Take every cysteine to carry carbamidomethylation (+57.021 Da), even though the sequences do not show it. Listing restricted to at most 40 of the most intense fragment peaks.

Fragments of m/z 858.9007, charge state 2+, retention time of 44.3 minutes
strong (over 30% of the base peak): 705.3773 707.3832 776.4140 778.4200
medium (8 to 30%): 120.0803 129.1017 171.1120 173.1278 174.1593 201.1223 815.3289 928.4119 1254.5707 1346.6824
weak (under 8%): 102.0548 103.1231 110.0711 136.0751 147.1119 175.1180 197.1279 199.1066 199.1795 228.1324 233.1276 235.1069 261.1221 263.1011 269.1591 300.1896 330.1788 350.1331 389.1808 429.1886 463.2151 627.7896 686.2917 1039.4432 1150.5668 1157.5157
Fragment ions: 269.1591 (y2 +HI), 429.1886 (y3 +C), 686.2917 (y5 +EQ), 815.3289 (y6 +E), 928.4119 (y7 +L), 1157.5157 (y9 +TQ), 1254.5707 (y10 +P), 627.7896 (y10++), 201.1223 (b2 +LS), 463.2151 (b4 +FN(+0.98)), 1039.4432 (y8-NH3), 330.1788 (b3-H2O), 173.1278 (a2), 350.1331 (SFN(+0.98) internal), 102.0548 (immonium E), 110.0711 (immonium H), 120.0803 (immonium F)
First choice: LSFN(+0.98)PTQLEEQCHI (99%)
Mass error: +2.5 ppm | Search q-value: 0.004 | Protein match: Beta-lactoglobulin (LGB, P02754) | Neutral mass: 1715.787 Da | Residues whose order the peaks leave open: L1-S2, F3-N4, T6-Q7, E10-Q11, H13-I14

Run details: Source species: Homo sapiens. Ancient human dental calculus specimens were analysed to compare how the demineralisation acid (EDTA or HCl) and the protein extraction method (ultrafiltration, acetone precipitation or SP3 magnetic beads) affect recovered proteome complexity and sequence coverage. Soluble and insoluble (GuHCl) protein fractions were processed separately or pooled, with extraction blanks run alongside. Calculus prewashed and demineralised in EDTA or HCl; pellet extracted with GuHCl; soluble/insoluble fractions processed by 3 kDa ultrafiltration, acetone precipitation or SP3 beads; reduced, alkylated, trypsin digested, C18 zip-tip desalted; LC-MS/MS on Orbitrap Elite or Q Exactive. Sample conditions: material: ancient dental calculus. The proteins were cleaved with trypsin.